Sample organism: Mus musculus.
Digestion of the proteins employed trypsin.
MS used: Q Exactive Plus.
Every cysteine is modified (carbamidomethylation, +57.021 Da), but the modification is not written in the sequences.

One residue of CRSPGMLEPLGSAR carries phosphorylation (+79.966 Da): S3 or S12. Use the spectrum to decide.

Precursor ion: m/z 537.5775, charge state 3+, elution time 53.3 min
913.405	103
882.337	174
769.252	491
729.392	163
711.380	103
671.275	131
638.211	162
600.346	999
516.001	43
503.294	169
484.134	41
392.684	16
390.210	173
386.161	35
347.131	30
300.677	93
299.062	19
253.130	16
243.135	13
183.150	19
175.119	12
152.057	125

The site turns out to be S3: CRS[+79.9663]PGMLEPLGSAR. With the modification on S3 there is a fit to y_6+ at 600.346, b_6+ at 769.252 and b_7+ at 882.337; with it on S12 there is not.

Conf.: almost certain, 99%
Assigned peaks: 175.12 -> y_1+ | 243.14 -> int. LE | 300.68 -> y_6++ | 386.16 -> b_3-H3PO4+ | 390.21 -> y_4+ | 392.68 -> b_7-H3PO4++ | 484.13 -> b_3+ | 503.29 -> y_5+ | 600.35 -> y_6+ | 638.21 -> b_5+ | 671.28 -> b_6-H3PO4+ | 711.38 -> y_7-H2O+ | 729.39 -> y_7+ | 769.25 -> b_6+ | 882.34 -> b_7+ | 913.41 -> b_8-H3PO4+